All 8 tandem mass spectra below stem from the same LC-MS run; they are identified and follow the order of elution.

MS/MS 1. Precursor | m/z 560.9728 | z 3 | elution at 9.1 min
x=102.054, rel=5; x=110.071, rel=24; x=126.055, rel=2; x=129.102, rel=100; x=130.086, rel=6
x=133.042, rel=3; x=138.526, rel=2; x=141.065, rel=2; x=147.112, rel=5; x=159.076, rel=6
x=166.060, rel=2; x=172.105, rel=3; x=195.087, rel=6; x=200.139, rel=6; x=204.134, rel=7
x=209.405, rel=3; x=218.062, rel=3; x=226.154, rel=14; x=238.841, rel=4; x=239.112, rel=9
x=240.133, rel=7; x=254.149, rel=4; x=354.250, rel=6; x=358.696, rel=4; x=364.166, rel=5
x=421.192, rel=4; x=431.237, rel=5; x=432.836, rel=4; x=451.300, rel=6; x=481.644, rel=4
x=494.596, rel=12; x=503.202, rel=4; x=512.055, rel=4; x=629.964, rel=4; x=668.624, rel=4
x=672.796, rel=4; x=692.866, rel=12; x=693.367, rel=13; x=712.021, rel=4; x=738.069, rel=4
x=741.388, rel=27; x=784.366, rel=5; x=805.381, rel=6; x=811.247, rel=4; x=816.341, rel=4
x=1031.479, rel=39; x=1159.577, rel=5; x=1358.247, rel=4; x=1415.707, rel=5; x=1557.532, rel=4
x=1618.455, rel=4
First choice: AKPPKKPESSAEQQR, probability 90%
Modifications: none
Explained intensity: 31%
Peak annotations:
431.237: y3 +QQR
805.381: y7
1031.479: y9 +PE
1159.577: y10 +K
692.866: y12^2+ +PK
741.388: y13^2+ +P
494.596: y13^3+
200.139: b2 +AK
354.250: internal PKK
102.054: Imm-E
693.367: y12^2+ iso1

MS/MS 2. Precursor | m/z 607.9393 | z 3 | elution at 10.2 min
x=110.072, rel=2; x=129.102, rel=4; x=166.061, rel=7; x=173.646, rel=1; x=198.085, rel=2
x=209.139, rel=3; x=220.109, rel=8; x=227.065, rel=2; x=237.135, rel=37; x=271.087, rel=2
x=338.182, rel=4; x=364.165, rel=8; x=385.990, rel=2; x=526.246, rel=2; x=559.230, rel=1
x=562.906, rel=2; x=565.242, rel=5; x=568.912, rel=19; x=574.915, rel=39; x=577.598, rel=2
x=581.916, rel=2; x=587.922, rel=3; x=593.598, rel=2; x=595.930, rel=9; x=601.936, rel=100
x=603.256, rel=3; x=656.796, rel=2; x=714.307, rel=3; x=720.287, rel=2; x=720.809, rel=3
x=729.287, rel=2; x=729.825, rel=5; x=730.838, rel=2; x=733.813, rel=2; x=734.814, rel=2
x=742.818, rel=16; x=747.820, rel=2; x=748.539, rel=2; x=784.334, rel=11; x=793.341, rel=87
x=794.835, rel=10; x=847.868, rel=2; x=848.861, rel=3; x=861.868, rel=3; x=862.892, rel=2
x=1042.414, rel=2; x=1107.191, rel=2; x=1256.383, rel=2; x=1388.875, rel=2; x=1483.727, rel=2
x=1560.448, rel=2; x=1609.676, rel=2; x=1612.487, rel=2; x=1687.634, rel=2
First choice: VHTGDRPYEC(cam)KDC(cam)GK, probability 90%
Modifications: carbamidomethylation on C10 and carbamidomethylation on C13
Explained intensity: 72%
Peak annotations:
364.165: y3 +C(cam)GK
656.796: y10^2+
714.307: y11^2+ +D
742.818: y12^2+ +G
793.341: y13^2+ +T
861.868: y14^2+ +H
574.915: y14^3+
237.135: b2 +VH
338.182: b3 +T
729.825: b12^2+
129.102: y1-H2O
733.813: y12-H2O^2+
784.334: y13-H2O^2+
209.139: a2
601.936: precursor-H2O^3+
110.072: Imm-H

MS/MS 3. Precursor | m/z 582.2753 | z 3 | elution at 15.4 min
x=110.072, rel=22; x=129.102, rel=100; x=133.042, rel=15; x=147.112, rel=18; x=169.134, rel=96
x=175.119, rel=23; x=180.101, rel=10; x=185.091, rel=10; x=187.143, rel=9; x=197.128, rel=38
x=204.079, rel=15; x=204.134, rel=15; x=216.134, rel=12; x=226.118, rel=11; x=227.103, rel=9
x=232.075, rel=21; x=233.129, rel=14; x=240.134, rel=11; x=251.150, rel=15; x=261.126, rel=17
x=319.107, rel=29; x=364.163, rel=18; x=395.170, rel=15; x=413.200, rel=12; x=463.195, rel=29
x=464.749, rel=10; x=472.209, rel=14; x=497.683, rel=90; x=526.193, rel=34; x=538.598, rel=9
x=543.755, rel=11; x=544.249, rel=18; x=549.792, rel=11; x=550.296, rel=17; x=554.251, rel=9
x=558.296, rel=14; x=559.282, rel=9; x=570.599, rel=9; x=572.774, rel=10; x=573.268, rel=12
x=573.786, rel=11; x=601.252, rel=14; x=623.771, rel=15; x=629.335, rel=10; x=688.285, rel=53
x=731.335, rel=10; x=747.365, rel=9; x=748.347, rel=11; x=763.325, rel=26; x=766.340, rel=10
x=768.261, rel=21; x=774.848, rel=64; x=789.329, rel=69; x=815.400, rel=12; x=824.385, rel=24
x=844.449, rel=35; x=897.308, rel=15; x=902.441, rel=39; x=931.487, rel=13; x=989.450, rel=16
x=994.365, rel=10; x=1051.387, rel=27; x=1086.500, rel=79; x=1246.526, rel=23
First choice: PVSSKC(cam)PSLTSEC(cam)HR, probability 99%
Modifications: carbamidomethylation on C6 and carbamidomethylation on C13
Explained intensity: 46%
Peak annotations:
175.119: y1 +R
472.209: y3 +C(cam)H
601.252: y4 +E
688.285: y5 +S
789.329: y6 +T
395.170: y6^2+
989.450: y8 +SL
1086.500: y9 +P
543.755: y9^2+
1246.526: y10 +C(cam)
623.771: y10^2+
731.335: y12^2+ +SK
774.848: y13^2+ +S
824.385: y14^2+ +V
197.128: b2 +PV
766.340: y13-NH3^2+
413.200: b8-H2O^2+
169.134: a2
185.091: internal PS
216.134: internal SK
463.195: internal SSKC(cam)
110.072: Imm-H
133.042: Imm-C(cam)

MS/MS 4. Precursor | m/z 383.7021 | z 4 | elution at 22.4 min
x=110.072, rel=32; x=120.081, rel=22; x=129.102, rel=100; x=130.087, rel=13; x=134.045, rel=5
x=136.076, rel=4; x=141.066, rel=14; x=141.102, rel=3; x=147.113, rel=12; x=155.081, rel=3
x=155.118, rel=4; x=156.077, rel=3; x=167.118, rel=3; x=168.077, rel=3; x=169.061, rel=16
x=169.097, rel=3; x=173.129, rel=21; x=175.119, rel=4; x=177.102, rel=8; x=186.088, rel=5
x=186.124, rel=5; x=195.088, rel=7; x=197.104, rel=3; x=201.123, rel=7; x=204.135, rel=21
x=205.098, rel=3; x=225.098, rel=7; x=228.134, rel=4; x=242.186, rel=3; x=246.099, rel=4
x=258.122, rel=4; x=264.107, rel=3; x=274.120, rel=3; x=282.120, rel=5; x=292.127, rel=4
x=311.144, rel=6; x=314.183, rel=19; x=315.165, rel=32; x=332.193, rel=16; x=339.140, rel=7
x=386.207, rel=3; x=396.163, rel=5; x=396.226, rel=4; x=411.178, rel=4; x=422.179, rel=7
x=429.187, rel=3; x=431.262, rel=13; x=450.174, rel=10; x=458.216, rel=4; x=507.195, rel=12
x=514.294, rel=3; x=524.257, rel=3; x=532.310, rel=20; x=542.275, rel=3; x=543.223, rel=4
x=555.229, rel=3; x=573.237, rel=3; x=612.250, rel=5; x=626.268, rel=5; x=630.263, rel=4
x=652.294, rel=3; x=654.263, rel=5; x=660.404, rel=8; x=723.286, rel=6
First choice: EGGSHGFSLKTVQGK, probability 90%
Modifications: none
Explained intensity: 79%
Peak annotations:
147.113: y1 +K
204.135: y2 +G
332.193: y3 +Q
431.262: y4 +V
532.310: y5 +T
660.404: y6 +K
129.102: y1-H2O
130.087: y1-NH3
186.124: y2-H2O
314.183: y3-H2O
315.165: y3-NH3
514.294: y5-H2O
169.061: b2-H2O
450.174: b5-H2O
507.195: b6-H2O
654.263: b7-H2O
173.129: internal SL-CO
177.102: internal GF-CO
186.088: internal QG
195.088: internal HG
197.104: internal SH-CO
201.123: internal SL
205.098: internal GF
225.098: internal SH
228.134: internal VQ
242.186: internal LK
264.107: internal GSH-H2O
274.120: internal GFS-H2O
282.120: internal GSH
292.127: internal GFS
339.140: internal GGSH
386.207: internal TVQG
429.187: internal SHGF
110.072: Imm-H
120.081: Imm-F

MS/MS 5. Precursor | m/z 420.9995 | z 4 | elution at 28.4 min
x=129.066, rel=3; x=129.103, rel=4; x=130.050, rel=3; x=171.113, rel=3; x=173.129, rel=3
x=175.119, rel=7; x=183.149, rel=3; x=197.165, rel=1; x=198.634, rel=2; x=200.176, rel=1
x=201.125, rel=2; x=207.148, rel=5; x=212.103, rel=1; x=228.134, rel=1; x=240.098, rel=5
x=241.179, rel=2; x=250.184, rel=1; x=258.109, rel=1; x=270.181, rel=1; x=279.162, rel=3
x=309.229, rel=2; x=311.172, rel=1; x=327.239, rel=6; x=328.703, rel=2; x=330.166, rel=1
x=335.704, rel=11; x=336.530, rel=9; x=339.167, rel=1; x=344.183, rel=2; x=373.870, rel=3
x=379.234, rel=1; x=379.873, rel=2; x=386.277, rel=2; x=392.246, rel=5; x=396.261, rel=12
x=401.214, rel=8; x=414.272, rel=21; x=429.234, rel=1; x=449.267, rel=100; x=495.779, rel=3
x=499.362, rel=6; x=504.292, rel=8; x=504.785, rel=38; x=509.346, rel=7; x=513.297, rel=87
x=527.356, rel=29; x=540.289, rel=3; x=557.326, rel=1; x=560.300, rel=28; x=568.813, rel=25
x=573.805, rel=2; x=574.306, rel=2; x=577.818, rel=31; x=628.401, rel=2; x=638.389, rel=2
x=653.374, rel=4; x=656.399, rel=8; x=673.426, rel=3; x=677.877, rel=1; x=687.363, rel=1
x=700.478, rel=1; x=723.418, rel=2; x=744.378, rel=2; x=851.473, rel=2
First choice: KVVSIEQGGLLRPER, probability 99%
Modifications: none
Explained intensity: 83%
Peak annotations:
175.119: y1 +R
401.214: y3 +PE
279.162: y4^2+ +R
335.704: y5^2+ +L
392.246: y6^2+ +L
449.267: y8^2+ +GG
513.297: y9^2+ +Q
577.818: y10^2+ +E
677.877: y12^2+ +SI
327.239: b3 +KVV
414.272: b4 +S
527.356: b5 +I
656.399: b6 +E
328.703: b6^2+
540.289: y4-NH3
653.374: y5-NH3
504.292: y9-H2O^2+
504.785: y9-NH3^2+
568.813: y10-H2O^2+
309.229: b3-H2O
396.261: b4-H2O
198.634: b4-H2O^2+
509.346: b5-H2O
638.389: b6-H2O
200.176: a2
386.277: a4
499.362: a5
628.401: a6
171.113: internal GL
173.129: internal SI-CO
201.125: internal SI
228.134: internal GGL
240.098: internal EQ-H2O
258.109: internal EQ
330.166: internal SIE
429.234: internal VSIE

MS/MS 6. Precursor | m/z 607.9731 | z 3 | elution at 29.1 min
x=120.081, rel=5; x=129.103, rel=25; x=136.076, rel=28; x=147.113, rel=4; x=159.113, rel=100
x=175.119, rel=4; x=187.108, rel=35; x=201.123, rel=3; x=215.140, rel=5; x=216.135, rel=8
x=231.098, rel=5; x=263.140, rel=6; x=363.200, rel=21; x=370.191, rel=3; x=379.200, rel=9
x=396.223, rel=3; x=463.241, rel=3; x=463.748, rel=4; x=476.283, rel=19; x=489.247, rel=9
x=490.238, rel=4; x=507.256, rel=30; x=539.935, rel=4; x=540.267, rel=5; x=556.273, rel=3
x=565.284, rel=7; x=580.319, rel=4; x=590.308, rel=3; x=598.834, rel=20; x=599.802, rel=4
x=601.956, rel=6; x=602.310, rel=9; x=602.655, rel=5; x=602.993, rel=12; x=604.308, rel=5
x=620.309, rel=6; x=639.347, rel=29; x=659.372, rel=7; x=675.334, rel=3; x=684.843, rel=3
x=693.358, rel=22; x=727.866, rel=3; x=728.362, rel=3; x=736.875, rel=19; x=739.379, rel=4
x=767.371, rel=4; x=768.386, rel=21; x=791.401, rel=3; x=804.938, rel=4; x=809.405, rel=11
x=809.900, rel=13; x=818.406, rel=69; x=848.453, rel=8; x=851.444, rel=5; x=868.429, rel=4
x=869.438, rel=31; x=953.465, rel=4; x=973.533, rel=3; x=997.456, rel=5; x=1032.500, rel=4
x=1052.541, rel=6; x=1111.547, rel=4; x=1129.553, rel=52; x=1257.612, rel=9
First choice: SVYSKQPYTEYISTR, probability 99%
Modifications: none
Explained intensity: 75%
Peak annotations:
175.119: y1 +R
363.200: y3 +ST
476.283: y4 +I
639.347: y5 +Y
768.386: y6 +E
869.438: y7 +T
1032.500: y8 +Y
1129.553: y9 +P
565.284: y9^2+
1257.612: y10 +Q
736.875: y12^2+ +SK
818.406: y13^2+ +Y
187.108: b2 +SV
693.358: b6
953.465: b8 +PY
1111.547: y9-H2O
556.273: y9-H2O^2+
620.309: y10-H2O^2+
684.843: y11-NH3^2+
727.866: y12-H2O^2+
728.362: y12-NH3^2+
809.405: y13-H2O^2+
809.900: y13-NH3^2+
159.113: a2
201.123: internal IS
216.135: internal SK
231.098: internal TE
263.140: internal VY
379.200: internal YSK
507.256: internal YSKQ
136.076: Imm-Y

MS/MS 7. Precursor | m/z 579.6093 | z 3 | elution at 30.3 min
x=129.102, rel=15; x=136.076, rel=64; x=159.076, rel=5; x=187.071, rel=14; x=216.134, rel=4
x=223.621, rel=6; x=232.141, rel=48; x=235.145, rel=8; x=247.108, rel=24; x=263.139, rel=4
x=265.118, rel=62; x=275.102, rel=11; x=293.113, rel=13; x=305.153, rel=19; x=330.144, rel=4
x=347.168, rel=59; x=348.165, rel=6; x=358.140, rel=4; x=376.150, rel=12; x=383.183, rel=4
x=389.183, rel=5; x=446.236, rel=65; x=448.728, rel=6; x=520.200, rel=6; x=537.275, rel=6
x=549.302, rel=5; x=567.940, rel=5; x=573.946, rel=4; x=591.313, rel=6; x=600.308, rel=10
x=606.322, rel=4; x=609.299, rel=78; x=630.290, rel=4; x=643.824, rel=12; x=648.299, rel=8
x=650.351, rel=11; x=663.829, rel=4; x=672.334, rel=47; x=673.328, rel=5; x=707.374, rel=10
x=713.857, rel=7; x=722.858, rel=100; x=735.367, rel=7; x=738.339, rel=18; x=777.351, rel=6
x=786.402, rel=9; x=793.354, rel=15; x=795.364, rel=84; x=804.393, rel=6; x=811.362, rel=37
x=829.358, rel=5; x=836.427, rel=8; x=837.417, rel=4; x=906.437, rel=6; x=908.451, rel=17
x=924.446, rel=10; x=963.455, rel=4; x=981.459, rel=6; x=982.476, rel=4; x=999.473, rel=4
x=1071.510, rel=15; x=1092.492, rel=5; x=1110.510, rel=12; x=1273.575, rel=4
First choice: EYTGSKYIGEYVDGR, probability 99%
Modifications: none
Explained intensity: 83%
Peak annotations:
232.141: y2 +GR
347.168: y3 +D
446.236: y4 +V
223.621: y4^2+
609.299: y5 +Y
305.153: y5^2+
738.339: y6 +E
795.364: y7 +G
908.451: y8 +I
1071.510: y9 +Y
600.308: y10^2+ +K
643.824: y11^2+ +S
672.334: y12^2+ +G
722.858: y13^2+ +T
804.393: y14^2+ +Y
293.113: b2 +EY
999.473: b9
330.144: y3-NH3
777.351: y7-H2O
389.183: y7-H2O^2+
713.857: y13-H2O^2+
275.102: b2-H2O
376.150: b3-H2O
520.200: b5-H2O
648.299: b6-H2O
811.362: b7-H2O
924.446: b8-H2O
981.459: b9-H2O
1110.510: b10-H2O
1273.575: b11-H2O
265.118: a2
159.076: internal TG
187.071: internal GE
216.134: internal SK
235.145: internal YV-CO
263.139: internal YV
136.076: Imm-Y

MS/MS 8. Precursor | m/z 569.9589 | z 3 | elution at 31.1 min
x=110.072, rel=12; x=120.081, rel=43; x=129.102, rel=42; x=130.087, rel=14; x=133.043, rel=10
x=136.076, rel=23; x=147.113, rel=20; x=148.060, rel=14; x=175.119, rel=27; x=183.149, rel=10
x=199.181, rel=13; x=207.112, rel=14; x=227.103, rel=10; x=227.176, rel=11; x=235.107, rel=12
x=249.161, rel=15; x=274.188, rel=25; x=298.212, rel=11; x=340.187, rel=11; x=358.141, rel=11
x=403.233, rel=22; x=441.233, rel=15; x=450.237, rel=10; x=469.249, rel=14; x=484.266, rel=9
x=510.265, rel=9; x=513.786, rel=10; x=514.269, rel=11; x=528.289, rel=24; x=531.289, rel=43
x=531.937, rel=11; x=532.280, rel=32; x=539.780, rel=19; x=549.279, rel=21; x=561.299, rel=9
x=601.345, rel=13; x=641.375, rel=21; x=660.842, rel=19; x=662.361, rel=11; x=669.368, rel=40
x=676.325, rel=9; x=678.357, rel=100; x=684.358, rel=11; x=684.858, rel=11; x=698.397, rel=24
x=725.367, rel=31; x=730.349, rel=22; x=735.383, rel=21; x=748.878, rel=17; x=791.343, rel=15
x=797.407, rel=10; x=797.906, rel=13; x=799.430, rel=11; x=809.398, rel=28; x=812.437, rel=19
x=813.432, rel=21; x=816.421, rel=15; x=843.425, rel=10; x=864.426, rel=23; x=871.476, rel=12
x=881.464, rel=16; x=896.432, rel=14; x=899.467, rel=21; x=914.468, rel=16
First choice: TQRAAIGNSMFQEVR, probability 99%
Modifications: none
Explained intensity: 39%
Peak annotations:
175.119: y1 +R
274.188: y2 +V
403.233: y3 +E
531.289: y4 +Q
678.357: y5 +F
809.398: y6 +M
896.432: y7 +S
528.289: b5
641.375: b6 +I
698.397: b7 +G
812.437: b8 +N
899.467: b9 +S
450.237: b9^2+
881.464: b9-H2O
441.233: b9-H2O^2+
871.476: a9
120.081: Imm-F

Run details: Sample details: run type: standard. Fragmentation was carried out by HCD. The peptides are synthetic standards.